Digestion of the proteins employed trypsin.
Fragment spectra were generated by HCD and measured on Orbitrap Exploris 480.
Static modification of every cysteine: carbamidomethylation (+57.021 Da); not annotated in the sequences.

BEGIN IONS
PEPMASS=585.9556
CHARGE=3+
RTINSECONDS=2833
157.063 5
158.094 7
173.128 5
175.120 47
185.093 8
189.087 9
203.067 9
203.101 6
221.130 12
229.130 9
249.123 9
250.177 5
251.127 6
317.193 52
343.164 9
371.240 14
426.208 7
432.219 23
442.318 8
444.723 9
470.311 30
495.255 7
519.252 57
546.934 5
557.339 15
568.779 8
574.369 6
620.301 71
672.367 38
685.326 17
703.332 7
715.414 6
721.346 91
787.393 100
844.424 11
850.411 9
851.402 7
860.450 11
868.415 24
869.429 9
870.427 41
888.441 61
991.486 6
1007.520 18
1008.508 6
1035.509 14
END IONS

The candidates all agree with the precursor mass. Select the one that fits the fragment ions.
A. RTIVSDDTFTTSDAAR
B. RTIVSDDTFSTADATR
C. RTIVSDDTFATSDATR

A, namely RTIVSDDTFTTSDAAR. b and y ion matches: 16 for A, 11 for B and 11 for C.

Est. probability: 99%
Explained peaks:
175.120,y1 +R
317.193,y3 +AA
432.219,y4 +D
519.252,y5 +S
620.301,y6 +T
721.346,y7 +T
868.415,y8 +F
371.240,b3 +RTI
470.311,b4 +V
557.339,b5 +S
672.367,b6 +D
787.393,b7 +D
888.441,b8 +T
444.723,b8²⁺
1035.509,b9 +F
568.779,b10²⁺ +T
158.094,y1-NH3
229.130,y2-NH3
251.127,y5-H2O²⁺
703.332,y7-H2O
850.411,y8-H2O
870.427,b8-H2O
860.450,a8
1007.520,a9
185.093,TT-H2O internal
189.087,TS internal
203.067,SD internal
203.101,TT internal
221.130,TF-CO internal
249.123,TF internal